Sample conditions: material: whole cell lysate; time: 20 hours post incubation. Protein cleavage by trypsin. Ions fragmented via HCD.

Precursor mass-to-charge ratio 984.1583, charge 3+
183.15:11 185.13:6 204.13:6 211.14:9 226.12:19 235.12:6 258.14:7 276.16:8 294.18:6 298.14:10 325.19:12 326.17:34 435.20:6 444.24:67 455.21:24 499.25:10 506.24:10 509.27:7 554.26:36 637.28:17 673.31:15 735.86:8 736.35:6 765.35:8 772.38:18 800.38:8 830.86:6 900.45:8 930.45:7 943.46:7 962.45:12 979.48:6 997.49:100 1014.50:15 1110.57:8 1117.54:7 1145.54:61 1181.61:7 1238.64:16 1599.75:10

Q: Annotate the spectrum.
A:
* 276.16 = y2 +EK
* 444.24 = y4 +PA
* 673.31 = y6 +ND
* 772.38 = y7 +V
* 900.45 = y8 +Q
* 997.49 = y9 +P
* 499.25 = y9²⁺
* 1110.57 = y10 +L
* 1181.61 = y11 +A
* 1238.64 = y12 +G
* 509.27 = b6
* 943.46 = b10
* 1014.50 = b11 +A
* 1145.54 = b12 +M
* 735.86 = b15²⁺ +PLD
* 1599.75 = b16 +E
* 800.38 = b16²⁺
* 258.14 = y2-H2O
* 979.48 = y9-H2O
* 1117.54 = a12
* 183.15 = int(PL-CO)
* 185.13 = int(AL)
* 211.14 = int(PL)
* 226.12 = int(PQ)
* 235.12 = int(PH)
* 294.18 = int(PPV)
* 298.14 = int(PAE)
* 325.19 = int(PQV)
* 326.17 = int(PLD)
* 435.20 = int(PHAE)
* 455.21 = int(PLDE)
* 506.24 = int(PHAEA)
* 554.26 = int(PQVND)
* 637.28 = int(PHAEAM)

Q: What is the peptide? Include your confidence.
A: TGGPPVPHAEAMPLDELGALPQVNDPAEK [99%]

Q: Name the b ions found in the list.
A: b6, b10, b11, b12, b15 and b16.

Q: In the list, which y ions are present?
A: y2, y4, y6, y7, y8, y9, y10, y11 and y12.